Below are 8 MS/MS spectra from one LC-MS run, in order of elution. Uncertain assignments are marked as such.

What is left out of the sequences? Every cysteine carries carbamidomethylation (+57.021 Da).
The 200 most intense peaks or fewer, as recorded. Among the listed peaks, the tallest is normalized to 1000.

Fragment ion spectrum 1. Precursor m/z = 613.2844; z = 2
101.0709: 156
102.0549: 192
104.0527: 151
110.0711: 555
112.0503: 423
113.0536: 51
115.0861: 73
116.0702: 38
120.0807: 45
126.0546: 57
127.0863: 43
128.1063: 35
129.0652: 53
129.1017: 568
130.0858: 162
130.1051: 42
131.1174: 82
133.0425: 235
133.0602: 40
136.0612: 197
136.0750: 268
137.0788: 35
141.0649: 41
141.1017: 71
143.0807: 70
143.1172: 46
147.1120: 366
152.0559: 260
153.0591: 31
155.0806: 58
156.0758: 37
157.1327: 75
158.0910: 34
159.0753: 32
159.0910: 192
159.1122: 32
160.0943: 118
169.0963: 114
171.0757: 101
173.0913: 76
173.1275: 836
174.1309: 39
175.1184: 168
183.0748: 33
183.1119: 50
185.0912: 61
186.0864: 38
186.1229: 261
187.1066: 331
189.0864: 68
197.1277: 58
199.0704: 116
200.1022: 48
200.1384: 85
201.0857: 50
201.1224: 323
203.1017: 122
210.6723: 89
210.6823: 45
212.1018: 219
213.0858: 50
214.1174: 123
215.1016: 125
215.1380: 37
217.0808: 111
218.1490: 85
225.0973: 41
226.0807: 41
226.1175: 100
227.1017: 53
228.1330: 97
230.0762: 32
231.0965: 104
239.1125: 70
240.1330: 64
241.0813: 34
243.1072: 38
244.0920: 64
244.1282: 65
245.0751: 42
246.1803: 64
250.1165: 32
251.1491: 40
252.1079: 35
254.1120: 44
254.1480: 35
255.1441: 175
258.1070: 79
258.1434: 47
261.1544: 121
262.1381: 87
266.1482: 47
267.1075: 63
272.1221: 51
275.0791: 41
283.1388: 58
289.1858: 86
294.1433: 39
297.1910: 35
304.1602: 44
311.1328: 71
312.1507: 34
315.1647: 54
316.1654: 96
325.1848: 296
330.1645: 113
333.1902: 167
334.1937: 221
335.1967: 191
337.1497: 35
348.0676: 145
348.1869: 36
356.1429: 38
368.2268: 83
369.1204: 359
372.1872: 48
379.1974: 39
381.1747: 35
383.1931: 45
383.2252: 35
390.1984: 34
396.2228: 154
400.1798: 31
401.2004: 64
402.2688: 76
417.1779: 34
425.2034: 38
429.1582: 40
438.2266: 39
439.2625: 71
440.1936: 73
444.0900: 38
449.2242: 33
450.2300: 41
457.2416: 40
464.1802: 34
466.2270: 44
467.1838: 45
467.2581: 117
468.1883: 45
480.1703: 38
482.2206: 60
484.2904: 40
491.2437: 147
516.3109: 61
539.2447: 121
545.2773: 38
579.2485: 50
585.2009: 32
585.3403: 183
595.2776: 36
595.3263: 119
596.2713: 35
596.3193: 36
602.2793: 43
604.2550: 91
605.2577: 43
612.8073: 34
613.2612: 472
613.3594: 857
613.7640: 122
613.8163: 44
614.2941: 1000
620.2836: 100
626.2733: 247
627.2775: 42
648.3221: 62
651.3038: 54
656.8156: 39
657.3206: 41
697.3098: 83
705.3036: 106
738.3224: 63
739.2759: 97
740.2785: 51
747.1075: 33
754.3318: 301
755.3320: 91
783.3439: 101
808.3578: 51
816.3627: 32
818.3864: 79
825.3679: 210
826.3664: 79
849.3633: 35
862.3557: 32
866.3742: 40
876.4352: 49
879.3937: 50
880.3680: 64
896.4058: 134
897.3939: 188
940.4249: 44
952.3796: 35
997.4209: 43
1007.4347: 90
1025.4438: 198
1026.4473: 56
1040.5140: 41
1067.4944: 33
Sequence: SIEAAGASGGYDK
Certainty: very high, 99%
Modifications: none
Calculated monoisotopic mass: 1224.5622 Da
Mass error: -6.5 ppm
Explained intensity: 25%
Bond coverage: 11 of 12
Measured neutral mass: 1224.554 Da
Ion assignments: 102.05 immonium E; 129.10 y1-H2O; 130.09 y1-NH3; 130.11 y1-H2O iso1; 136.08 immonium Y; 137.08 immonium Y iso1; 147.11 y1; 173.13 a2; 174.13 a2 iso1; 183.11 b2-H2O; 200.10 AAG internal; 201.12 b2; 244.13 y2-H2O; 254.11 EAA-H2O internal; 262.14 y2; 272.12 EAA internal; 312.15 b3-H2O; 330.16 b3; 383.19 b4-H2O; 401.20 b4; 425.20 y3; 440.19 y10-NH3^2; 482.22 y4; 539.24 y5; 626.27 y6; 627.28 y6 iso1; 697.31 y7; 754.33 y8; 755.33 y8 iso1; 825.37 y9; 826.37 y9 iso1; 896.41 y10; 1007.43 y11-H2O; 1025.44 y11; 1026.45 y11 iso1

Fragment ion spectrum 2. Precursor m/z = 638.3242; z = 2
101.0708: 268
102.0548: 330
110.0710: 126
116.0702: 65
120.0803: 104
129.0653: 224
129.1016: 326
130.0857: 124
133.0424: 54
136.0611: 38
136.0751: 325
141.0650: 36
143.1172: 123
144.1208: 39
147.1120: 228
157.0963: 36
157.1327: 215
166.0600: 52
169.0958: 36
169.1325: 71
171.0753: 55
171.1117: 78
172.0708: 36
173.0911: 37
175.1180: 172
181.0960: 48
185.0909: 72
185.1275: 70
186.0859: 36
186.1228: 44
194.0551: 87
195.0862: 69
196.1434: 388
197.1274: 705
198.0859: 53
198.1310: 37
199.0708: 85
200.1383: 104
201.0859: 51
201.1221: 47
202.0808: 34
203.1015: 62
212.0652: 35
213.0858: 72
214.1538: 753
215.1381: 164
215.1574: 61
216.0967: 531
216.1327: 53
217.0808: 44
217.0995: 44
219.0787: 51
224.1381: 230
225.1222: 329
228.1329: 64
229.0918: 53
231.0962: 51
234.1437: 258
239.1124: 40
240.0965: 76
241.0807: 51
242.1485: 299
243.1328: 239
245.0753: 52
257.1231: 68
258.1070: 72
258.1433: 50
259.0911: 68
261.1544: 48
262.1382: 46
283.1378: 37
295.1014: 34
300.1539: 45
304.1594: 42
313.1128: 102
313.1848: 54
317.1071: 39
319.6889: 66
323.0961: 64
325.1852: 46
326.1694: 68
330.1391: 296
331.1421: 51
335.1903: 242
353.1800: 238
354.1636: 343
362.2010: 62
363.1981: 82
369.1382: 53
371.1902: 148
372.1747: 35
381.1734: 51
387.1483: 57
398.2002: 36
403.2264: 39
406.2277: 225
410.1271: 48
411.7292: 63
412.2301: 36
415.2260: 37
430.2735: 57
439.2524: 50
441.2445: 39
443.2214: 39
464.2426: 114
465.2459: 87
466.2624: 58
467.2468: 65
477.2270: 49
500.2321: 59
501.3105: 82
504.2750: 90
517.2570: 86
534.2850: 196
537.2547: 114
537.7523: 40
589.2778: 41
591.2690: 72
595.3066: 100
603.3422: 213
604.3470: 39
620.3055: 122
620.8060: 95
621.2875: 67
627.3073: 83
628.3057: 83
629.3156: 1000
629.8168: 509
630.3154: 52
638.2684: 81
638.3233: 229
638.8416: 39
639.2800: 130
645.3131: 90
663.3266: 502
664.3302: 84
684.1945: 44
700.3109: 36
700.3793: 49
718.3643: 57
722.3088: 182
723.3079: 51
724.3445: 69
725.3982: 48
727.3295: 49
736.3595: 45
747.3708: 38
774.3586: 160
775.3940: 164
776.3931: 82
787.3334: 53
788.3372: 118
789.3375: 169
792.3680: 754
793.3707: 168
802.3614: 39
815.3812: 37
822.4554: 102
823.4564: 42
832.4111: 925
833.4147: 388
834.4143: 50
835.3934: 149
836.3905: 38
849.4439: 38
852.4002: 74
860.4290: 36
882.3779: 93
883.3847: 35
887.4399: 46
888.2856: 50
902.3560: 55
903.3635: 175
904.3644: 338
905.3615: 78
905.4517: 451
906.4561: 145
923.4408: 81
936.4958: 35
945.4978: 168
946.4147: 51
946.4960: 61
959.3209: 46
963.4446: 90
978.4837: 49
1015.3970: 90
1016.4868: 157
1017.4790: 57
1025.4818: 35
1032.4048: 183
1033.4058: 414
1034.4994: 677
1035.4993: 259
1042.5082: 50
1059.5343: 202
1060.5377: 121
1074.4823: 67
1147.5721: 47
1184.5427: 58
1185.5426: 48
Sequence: unassigned
Measured neutral mass: 1274.634 Da

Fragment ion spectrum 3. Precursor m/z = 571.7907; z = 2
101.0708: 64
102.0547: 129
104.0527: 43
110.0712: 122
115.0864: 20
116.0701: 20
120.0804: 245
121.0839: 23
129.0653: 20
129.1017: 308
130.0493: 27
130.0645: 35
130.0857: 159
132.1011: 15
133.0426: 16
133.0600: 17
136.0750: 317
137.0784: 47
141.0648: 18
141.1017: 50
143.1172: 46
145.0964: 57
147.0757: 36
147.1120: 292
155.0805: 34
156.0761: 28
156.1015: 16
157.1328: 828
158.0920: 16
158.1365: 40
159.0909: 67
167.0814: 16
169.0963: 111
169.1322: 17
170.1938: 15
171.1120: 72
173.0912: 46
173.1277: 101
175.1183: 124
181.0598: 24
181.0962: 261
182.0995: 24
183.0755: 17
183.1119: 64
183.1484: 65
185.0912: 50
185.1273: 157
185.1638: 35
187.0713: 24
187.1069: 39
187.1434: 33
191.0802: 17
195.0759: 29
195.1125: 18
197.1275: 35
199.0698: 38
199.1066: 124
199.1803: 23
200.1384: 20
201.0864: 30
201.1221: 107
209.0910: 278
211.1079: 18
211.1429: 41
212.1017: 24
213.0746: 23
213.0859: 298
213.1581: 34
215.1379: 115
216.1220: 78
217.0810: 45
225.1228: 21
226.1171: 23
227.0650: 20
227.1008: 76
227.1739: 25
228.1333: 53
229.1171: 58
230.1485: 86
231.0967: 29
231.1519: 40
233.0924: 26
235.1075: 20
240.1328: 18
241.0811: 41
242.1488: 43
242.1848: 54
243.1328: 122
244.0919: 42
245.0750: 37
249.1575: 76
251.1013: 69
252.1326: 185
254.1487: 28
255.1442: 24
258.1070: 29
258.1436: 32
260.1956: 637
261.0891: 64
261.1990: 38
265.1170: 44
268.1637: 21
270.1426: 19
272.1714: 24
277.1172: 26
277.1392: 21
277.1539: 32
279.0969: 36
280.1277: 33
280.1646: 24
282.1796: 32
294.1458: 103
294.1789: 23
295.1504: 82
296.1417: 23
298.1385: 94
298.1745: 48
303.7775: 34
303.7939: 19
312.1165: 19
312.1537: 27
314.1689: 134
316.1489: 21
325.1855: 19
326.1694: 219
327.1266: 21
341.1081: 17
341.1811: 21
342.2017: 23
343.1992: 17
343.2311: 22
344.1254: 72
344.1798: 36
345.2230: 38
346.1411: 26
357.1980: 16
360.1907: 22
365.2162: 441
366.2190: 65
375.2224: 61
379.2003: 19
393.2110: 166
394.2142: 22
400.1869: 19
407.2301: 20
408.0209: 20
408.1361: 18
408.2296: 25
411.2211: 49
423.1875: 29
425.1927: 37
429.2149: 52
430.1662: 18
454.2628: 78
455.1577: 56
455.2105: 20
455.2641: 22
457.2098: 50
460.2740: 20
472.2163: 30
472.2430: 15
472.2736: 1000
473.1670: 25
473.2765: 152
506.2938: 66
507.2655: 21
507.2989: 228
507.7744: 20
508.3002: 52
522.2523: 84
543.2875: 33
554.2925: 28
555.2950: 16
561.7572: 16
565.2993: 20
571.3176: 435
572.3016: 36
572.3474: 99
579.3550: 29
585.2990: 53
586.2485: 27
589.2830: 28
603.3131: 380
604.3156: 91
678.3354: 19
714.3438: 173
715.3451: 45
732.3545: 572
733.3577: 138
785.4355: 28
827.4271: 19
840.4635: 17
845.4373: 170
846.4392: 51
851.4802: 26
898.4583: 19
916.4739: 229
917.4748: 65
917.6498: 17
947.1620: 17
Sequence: EPAIEMPDLK
Certainty: very high, 99%
Modifications: none
Calculated monoisotopic mass: 1141.5689 Da
Mass error: -1.8 ppm
Explained intensity: 56%
Bond coverage: 9 of 9
Measured neutral mass: 1141.567 Da
Ion assignments: 102.05 a1; 104.05 immonium M; 129.10 y1-H2O; 130.09 y1-NH3; 141.10 PA-CO internal; 147.11 y1; 157.13 AI-CO internal; 158.14 AI-CO internal iso1; 169.10 PA internal; 185.09 PD-CO internal; 185.13 AI internal; 199.11 a2; 201.12 DL-CO internal; 209.09 b2-H2O; 213.09 PD internal; 215.14 IE-CO internal; 225.12 IE-H2O internal; 227.10 b2; 229.12 DL internal; 233.09 EM-CO internal; 242.18 y2-H2O; 243.13 IE internal; 260.20 y2; 261.09 EM internal; 261.20 y2 iso1; 270.14 a3; 280.13 b3-H2O; 282.18 PAI internal; 298.14 b3; 314.17 AIE internal; 326.17 PDL internal; 344.13 MPD internal; 375.22 y3; 393.21 b4-H2O; 394.21 b4-H2O iso1; 411.22 b4; 454.26 y4-H2O; 455.26 y4-H2O iso1; 457.21 MPDL internal; 472.27 y4; 473.17 EMPD internal; 473.28 y4 iso1; 507.27 y9^2; 522.25 b5-H2O; 585.30 y5-H2O; 603.31 y5; 604.32 y5 iso1; 714.34 y6-H2O; 715.35 y6-H2O iso1; 732.35 y6; 733.36 y6 iso1; 827.43 y7-H2O; 845.44 y7; 846.44 y7 iso1; 898.46 y8-H2O; 916.47 y8; 917.47 y8 iso1

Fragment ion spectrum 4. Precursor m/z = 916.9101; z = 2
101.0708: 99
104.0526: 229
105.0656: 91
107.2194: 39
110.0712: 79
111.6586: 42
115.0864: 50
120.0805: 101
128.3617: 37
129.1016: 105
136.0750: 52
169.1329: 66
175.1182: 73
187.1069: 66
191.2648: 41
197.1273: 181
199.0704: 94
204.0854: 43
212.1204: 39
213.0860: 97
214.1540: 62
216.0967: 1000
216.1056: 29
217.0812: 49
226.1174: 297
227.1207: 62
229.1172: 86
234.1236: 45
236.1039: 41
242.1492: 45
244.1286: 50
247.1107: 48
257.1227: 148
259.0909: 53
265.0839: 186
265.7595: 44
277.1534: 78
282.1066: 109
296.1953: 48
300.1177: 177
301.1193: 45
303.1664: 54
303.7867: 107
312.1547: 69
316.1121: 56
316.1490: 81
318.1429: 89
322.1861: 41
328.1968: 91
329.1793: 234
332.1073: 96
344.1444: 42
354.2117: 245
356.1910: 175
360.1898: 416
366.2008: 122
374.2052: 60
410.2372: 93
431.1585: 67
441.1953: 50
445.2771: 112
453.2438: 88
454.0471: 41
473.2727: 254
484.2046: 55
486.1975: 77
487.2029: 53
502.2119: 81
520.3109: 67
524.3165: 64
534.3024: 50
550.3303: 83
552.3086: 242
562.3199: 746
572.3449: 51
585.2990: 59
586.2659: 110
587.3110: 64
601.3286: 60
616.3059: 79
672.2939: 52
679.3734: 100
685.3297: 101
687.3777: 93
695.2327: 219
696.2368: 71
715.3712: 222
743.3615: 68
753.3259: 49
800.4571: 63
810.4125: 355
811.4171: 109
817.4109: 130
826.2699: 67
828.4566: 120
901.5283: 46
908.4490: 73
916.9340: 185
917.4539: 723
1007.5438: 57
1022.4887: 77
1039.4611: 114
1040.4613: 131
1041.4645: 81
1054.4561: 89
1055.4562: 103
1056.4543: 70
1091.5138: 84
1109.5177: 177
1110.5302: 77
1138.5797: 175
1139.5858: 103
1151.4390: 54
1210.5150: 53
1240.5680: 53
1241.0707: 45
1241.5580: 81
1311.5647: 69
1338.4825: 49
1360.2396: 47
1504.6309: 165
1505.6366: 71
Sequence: SQIPQKPVEMPDSMMD
Certainty: moderate, 75%
Could also be: anything else - very low, 25%
Measured neutral mass: 1831.806 Da
Ion assignments: 101.07 immonium Q; 104.05 immonium M; 199.07 b2-NH3; 216.10 b2; 265.08 y2; 282.11 PDS-H2O internal; 300.12 PDS internal; 301.12 PDS internal iso1; 312.15 b3-NH3; 329.18 b3; 354.21 PQK internal; 431.16 MPDS internal; 550.33 PQKPV internal; 679.37 PQKPVE internal; 695.23 y6; 696.24 y6 iso1; 826.27 y7; 1007.54 b9; 1138.58 b10; 1139.59 b10 iso1; 1151.44 y10; 1504.63 y13; 1505.64 y13 iso1

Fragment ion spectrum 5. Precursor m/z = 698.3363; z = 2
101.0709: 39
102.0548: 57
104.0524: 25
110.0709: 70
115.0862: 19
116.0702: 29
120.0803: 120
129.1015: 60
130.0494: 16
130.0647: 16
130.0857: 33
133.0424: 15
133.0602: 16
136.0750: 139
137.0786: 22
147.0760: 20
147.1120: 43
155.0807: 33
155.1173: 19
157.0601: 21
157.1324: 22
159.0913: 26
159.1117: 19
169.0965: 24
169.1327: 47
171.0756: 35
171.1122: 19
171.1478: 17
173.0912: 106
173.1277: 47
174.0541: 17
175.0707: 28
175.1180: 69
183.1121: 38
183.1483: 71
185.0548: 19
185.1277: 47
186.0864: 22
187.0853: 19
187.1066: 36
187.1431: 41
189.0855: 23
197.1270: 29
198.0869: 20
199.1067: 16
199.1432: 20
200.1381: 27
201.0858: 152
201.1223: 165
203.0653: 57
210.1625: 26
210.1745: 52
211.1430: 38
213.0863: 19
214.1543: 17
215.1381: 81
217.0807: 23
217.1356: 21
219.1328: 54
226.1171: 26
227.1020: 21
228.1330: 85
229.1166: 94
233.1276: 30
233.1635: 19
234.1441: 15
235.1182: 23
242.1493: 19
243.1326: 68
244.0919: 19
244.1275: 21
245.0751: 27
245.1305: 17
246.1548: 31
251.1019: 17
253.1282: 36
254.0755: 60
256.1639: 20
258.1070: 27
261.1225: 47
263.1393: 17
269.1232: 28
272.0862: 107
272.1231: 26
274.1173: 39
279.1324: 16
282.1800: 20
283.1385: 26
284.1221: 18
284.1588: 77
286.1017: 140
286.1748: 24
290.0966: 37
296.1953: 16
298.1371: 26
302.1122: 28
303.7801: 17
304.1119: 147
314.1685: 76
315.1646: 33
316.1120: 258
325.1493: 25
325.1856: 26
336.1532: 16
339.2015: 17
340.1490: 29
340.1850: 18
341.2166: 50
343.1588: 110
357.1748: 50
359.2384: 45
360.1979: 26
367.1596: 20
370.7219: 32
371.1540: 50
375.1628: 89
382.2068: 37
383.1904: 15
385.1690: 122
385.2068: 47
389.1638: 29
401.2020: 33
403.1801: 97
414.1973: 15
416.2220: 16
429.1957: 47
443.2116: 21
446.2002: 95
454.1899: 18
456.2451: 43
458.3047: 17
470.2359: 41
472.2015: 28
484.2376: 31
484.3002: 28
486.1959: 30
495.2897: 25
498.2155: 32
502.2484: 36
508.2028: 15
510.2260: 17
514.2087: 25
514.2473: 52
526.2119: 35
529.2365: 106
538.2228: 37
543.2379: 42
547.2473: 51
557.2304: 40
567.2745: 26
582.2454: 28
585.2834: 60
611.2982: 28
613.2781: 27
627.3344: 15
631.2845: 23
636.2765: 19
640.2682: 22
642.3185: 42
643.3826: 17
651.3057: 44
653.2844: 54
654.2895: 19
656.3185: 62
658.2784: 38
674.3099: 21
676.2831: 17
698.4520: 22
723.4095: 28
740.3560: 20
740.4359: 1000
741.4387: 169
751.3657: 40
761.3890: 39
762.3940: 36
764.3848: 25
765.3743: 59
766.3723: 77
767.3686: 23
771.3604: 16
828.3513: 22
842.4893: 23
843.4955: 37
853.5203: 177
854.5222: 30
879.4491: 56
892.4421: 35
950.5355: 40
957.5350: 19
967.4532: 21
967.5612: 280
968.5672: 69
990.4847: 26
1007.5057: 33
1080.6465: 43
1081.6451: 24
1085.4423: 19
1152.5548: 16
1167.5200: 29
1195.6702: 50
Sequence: DSSVQILAEEAHP
Certainty: high, 90%
Modifications: none
Calculated monoisotopic mass: 1394.6678 Da
Mass error: -7.0 ppm
Explained intensity: 10%
Bond coverage: 9 of 12
Measured neutral mass: 1394.658 Da
Ion assignments: 101.07 immonium Q; 102.05 immonium E; 110.07 immonium H; 116.07 y1; 175.07 a2; 185.05 b2-H2O; 203.07 b2; 235.12 y2-H2O; 253.13 y2; 272.09 b3-H2O; 290.10 b3; 371.15 b4-H2O; 389.16 b4; 582.25 y5; 613.28 b6-NH3; 653.28 y6; 654.29 y6 iso1; 766.37 y7; 767.37 y7 iso1; 879.45 y8; 990.48 y9-NH3; 1007.51 y9

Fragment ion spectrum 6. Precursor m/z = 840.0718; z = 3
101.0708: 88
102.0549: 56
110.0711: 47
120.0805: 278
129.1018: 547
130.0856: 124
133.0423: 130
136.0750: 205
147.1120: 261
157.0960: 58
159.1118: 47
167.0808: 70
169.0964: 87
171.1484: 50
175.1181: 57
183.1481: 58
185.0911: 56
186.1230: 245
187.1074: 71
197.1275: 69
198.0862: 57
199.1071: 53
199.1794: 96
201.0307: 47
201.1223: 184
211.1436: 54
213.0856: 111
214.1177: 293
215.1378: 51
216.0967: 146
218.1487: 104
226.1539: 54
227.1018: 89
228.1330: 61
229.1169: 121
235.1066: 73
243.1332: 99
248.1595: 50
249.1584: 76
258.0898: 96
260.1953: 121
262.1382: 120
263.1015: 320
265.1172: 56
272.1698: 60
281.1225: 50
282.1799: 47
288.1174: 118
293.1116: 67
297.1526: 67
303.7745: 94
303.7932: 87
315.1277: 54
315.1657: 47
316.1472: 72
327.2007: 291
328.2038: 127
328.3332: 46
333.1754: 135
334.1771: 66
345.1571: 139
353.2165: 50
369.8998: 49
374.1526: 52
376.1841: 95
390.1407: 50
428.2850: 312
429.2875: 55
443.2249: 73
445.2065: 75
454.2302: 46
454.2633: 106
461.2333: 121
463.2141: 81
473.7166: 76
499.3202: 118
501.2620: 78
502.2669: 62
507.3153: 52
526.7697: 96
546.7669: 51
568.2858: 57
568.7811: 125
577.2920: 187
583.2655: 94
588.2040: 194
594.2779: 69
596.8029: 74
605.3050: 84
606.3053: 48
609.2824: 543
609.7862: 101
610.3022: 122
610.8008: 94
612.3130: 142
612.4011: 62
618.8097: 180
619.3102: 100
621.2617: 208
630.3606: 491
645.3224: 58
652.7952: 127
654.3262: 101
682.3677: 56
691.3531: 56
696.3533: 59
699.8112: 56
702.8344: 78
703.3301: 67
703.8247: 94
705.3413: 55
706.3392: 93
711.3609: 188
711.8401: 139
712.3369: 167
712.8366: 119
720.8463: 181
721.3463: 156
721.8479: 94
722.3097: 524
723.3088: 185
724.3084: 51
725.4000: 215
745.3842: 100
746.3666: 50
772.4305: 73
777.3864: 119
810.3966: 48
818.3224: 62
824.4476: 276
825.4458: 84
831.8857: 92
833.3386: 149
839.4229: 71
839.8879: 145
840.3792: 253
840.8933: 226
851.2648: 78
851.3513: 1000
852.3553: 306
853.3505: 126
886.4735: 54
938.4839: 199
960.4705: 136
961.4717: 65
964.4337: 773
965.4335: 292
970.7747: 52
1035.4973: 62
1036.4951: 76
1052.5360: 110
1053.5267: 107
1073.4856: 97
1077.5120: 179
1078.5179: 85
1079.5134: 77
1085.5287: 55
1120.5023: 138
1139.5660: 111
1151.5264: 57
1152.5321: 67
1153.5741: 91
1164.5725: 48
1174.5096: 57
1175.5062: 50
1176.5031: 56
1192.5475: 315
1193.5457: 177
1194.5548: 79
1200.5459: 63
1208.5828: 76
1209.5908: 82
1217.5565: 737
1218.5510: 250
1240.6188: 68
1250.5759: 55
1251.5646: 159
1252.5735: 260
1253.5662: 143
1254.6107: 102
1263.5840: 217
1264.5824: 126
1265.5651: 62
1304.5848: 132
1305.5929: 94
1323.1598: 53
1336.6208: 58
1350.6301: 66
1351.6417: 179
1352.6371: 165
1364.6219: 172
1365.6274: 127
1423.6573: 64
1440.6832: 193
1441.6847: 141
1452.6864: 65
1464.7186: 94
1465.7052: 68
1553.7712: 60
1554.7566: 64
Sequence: none found
Measured neutral mass: 2517.194 Da

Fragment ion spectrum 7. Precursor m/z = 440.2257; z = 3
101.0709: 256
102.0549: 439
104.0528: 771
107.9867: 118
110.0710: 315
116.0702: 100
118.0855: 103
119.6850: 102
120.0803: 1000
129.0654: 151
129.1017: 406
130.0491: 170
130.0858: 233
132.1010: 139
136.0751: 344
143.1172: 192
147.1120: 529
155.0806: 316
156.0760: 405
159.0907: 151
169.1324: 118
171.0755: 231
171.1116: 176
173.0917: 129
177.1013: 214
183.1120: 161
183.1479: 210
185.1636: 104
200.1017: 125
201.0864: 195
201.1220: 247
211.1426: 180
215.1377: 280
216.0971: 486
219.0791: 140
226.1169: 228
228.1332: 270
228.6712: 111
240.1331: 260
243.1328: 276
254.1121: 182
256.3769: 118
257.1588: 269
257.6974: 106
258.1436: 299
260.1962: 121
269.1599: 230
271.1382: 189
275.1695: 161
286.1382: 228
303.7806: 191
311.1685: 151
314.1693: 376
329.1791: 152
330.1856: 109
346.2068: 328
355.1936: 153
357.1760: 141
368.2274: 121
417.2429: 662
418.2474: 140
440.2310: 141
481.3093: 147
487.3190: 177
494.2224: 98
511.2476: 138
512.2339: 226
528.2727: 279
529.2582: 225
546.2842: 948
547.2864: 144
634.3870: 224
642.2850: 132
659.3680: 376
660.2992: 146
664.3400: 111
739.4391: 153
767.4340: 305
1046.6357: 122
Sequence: TNLEAMLEAAQK
Certainty: very high, 99%
Modifications: none
Calculated monoisotopic mass: 1317.6599 Da
Mass error: -3.5 ppm
Explained intensity: 46%
Bond coverage: 9 of 11
Measured neutral mass: 1317.655 Da
Ion assignments: 101.07 immonium Q; 102.05 immonium E; 104.05 immonium M; 129.10 y1-H2O; 130.09 y1-NH3; 147.11 y1; 216.10 b2; 257.16 y2-H2O; 258.14 y2-NH3; 271.14 AAQ internal; 275.17 y2; 311.17 b3-H2O; 314.17 LEA internal; 329.18 b3; 346.21 y3; 357.18 NLE internal; 417.24 y4; 418.25 y4 iso1; 511.25 b5-H2O; 512.23 b5-NH3; 528.27 y5-H2O; 529.26 b5; 546.28 y5; 547.29 y5 iso1; 642.29 b6-H2O; 659.37 y6; 660.30 b6

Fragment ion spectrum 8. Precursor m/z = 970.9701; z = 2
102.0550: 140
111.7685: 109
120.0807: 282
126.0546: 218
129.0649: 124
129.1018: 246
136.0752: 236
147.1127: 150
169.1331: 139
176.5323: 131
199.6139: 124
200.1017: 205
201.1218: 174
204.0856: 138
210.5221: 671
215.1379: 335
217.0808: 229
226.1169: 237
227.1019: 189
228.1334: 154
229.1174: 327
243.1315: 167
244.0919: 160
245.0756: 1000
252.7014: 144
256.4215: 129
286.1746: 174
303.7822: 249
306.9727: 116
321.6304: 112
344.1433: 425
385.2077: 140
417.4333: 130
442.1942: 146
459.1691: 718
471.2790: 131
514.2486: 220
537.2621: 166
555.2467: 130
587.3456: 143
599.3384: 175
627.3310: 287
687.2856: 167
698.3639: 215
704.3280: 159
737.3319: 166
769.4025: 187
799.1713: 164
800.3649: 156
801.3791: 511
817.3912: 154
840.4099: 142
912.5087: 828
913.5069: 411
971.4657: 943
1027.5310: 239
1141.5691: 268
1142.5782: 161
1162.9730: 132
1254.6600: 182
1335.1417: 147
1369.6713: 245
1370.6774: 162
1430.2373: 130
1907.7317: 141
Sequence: DEVDIDLNDPEVQGAALK
Certainty: very high, 99%
Modifications: none
Calculated monoisotopic mass: 1939.9375 Da
Mass error: -6.1 ppm
Explained intensity: 40%
Bond coverage: 10 of 17
Measured neutral mass: 1939.926 Da
Ion assignments: 102.06 immonium E; 129.10 y1-H2O; 147.11 y1; 200.10 GAA internal; 217.08 a2; 245.08 b2; 344.14 b3; 459.17 b4; 587.35 y6; 687.29 b6; 800.36 b7; 840.41 y16-NH3^2; 912.51 y9; 913.51 y9 iso1; 1027.53 y10; 1141.57 y11; 1142.58 y11 iso1; 1254.66 y12; 1369.67 y13; 1370.68 y13 iso1

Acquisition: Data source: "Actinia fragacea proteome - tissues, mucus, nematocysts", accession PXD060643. Sampled organism(s): Actinia fragacea. Sample details: extract: SDT buffer protein extract, trypsin digest. Proteolysis was carried out with trypsin. Fragment spectra were generated by HCD and measured on Q Exactive HF.